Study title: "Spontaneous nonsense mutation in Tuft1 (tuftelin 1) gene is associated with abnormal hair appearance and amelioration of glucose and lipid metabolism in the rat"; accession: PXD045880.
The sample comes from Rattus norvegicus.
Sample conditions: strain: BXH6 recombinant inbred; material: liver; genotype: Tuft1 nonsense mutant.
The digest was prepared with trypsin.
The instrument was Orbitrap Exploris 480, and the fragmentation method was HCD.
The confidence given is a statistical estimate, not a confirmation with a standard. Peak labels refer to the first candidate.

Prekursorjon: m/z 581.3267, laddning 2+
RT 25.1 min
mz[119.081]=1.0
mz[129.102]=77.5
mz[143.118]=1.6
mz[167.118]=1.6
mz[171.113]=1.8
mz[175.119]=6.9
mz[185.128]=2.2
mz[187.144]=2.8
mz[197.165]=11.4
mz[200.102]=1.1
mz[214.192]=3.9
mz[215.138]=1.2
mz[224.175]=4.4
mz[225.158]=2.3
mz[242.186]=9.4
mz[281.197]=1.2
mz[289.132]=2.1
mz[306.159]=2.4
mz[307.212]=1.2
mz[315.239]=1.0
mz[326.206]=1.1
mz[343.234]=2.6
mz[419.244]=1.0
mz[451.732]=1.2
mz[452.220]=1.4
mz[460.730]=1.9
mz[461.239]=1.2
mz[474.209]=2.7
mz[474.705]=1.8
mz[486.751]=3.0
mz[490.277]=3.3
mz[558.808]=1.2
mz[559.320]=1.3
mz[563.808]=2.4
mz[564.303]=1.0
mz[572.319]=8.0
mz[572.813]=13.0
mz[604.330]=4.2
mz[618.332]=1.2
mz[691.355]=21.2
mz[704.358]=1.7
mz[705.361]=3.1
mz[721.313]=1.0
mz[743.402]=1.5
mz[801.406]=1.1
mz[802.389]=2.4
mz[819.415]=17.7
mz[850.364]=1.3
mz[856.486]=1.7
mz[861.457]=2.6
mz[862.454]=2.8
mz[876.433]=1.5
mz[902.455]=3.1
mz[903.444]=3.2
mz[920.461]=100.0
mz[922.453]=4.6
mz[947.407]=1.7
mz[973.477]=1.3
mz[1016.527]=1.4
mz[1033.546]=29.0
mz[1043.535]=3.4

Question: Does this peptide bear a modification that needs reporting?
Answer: No modification to report.

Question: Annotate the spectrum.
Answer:
mz,ion
175.119,y1 +R
306.159,y2 +M
419.244,y3 +I
490.277,y4 +A
604.330,y5 +N
691.355,y6 +S
819.415,y7 +Q
920.461,y8 +T
460.730,y8++
1033.546,y9 +I
242.186,b2 +KI
343.234,b3 +T
743.402,b7
856.486,b8 +I
289.132,y2-NH3
801.406,y7-H2O
802.389,y7-NH3
902.455,y8-H2O
903.444,y8-NH3
451.732,y8-H2O++
452.220,y8-NH3++
1016.527,y9-NH3
224.175,b2-H2O
225.158,b2-NH3
326.206,b3-NH3
214.192,a2
315.239,a3
572.319,parent-H2O++
572.813,parent-NH3++
185.128,int(AI)
187.144,int(IT-CO)
215.138,int(IT)

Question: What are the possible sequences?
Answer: KITQSNAIMR
Confidence: 0.99

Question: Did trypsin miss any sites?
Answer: 1, C-terminal to K1.

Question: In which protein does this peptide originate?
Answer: Glutathione S-transferase Mu 1 (Gstm1, P04905), residues 69 to 78 (other genes whose proteins hold it: 2).